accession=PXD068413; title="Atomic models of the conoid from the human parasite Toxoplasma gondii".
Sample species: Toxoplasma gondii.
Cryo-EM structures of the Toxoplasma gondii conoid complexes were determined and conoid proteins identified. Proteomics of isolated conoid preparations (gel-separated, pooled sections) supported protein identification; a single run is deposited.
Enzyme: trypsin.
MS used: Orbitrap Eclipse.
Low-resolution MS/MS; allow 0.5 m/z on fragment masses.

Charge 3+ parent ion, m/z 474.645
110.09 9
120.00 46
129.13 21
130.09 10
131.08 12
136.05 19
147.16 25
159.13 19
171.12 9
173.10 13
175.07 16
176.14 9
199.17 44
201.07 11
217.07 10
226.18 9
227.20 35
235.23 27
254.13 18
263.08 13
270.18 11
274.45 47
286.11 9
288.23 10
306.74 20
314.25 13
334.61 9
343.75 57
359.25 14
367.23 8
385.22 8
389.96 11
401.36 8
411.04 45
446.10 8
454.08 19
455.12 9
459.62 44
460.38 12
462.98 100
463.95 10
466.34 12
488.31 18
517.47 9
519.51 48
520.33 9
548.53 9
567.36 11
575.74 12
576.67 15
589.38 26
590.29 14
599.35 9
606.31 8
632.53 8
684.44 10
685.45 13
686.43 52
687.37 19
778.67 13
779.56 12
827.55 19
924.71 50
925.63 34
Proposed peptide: ASLLLPSLRPVKK
Confidence: firm, 99%
Modified residues: none; Share of listed intensity explained: 27%; Bond coverage: 5 of 12; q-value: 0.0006; Taxon: Toxoplasma gondii; Precursor neutral mass: 1420.913 Da
Interpreted peaks:
110.09 9 unassigned
120.00 46 unassigned
129.13 21 unassigned
130.09 10 unassigned
131.08 12 a2
136.05 19 unassigned
147.16 25 y1
159.13 19 b2
171.12 9 unassigned
173.10 13 unassigned
175.07 16 unassigned
176.14 9 unassigned
199.17 44 unassigned
201.07 11 unassigned
217.07 10 unassigned
226.18 9 unassigned
227.20 35 unassigned
235.23 27 unassigned
254.13 18 b3-H2O
263.08 13 unassigned
270.18 11 unassigned
274.45 47 unassigned
286.11 9 unassigned
288.23 10 unassigned
306.74 20 unassigned
314.25 13 unassigned
334.61 9 unassigned
343.75 57 unassigned
359.25 14 unassigned
367.23 8 b4-H2O
385.22 8 b4
389.96 11 unassigned
401.36 8 unassigned
411.04 45 unassigned
446.10 8 unassigned
454.08 19 unassigned
455.12 9 unassigned
459.62 44 unassigned
460.38 12 unassigned
462.98 100 y8²⁺
463.95 10 unassigned
466.34 12 unassigned
488.31 18 unassigned
517.47 9 unassigned
519.51 48 y9²⁺
520.33 9 unassigned
548.53 9 unassigned
567.36 11 unassigned
575.74 12 unassigned
576.67 15 unassigned
589.38 26 unassigned
590.29 14 unassigned
599.35 9 unassigned
606.31 8 unassigned
632.53 8 y11²⁺
684.44 10 unassigned
685.45 13 unassigned
686.43 52 unassigned
687.37 19 unassigned
778.67 13 unassigned
779.56 12 unassigned
827.55 19 y7
924.71 50 y8
925.63 34 y8+i